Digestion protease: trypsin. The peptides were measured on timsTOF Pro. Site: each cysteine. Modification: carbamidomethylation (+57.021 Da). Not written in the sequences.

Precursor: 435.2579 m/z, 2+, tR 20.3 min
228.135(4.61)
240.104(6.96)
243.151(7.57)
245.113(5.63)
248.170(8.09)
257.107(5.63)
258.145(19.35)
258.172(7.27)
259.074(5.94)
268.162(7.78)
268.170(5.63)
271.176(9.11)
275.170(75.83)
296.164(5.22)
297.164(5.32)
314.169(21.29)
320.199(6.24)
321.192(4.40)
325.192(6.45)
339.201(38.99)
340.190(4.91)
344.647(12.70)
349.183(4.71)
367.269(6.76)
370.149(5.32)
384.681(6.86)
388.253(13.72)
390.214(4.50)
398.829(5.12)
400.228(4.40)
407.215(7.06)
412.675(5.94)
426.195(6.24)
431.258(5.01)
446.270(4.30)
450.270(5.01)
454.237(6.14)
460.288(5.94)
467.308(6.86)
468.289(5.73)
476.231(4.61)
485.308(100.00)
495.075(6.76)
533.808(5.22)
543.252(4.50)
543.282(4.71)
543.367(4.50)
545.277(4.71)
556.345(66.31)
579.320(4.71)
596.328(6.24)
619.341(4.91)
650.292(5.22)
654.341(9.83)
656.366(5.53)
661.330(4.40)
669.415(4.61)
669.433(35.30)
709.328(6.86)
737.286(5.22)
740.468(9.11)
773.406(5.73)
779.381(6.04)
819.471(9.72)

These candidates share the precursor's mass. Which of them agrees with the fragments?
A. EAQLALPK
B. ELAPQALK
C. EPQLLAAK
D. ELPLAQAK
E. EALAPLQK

Answer: E, EALAPLQK. Count of matched b and y ions: 2 for A, 3 for B, 1 for C, 2 for D and 7 for E.

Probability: 99%
Annotation: 258.145 y2-NH3 | 275.170 y2 | 296.164 b3-H2O | 314.169 b3 | 339.201 PLQ internal | 388.253 y3 | 468.289 y4-NH3 | 485.308 y4 | 556.345 y5 | 669.433 y6 | 740.468 y7